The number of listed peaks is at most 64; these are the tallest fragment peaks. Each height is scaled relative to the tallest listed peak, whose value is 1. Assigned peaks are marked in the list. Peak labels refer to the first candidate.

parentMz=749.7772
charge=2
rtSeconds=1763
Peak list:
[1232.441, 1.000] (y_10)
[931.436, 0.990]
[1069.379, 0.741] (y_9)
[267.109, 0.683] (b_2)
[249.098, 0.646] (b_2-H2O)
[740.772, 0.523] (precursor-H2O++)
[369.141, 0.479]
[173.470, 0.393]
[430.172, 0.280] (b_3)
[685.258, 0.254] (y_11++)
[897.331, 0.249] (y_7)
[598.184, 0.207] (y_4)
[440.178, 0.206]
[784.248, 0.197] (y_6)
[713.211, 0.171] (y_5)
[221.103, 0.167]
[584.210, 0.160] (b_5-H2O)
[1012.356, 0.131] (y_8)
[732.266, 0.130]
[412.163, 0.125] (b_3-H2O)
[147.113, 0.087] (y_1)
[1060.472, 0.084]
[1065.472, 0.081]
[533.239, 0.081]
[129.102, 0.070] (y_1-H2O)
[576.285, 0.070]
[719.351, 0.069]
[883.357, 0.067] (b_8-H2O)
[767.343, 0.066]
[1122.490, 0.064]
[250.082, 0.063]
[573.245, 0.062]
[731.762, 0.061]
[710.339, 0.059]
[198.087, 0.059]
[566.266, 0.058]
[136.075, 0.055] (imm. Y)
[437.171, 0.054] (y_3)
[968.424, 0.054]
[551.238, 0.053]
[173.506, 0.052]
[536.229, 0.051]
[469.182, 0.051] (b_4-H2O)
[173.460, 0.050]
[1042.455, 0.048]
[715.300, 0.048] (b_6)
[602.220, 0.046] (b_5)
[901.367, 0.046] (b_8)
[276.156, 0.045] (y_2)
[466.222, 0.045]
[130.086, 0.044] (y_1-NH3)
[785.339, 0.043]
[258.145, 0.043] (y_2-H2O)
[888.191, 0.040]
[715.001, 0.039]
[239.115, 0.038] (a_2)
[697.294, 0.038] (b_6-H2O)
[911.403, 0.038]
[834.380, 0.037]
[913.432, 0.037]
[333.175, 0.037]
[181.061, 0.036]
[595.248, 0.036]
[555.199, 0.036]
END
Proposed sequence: EHYGDLADC(+58.01)C(+58.01)EK
Confidence in the match: firm, 99%
Could also be: none
Modified residues: carboxymethylation on C9 and carboxymethylation on C10
Chemical formula: C60H87N15O26S2
Error: +0.7 ppm
Intensity explained: 61%
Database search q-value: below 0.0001
Neutral mass: 1497.540 Da
Residues the ladder does not order: none

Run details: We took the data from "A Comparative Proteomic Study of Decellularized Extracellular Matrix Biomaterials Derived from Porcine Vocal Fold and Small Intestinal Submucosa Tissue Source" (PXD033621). The sample was prepared from Sus scrofa. Sample conditions: material: vocal fold; treatment: native (not decellularized). Proteins were subjected to digestion with trypsin. Instrument of acquisition: Orbitrap Fusion.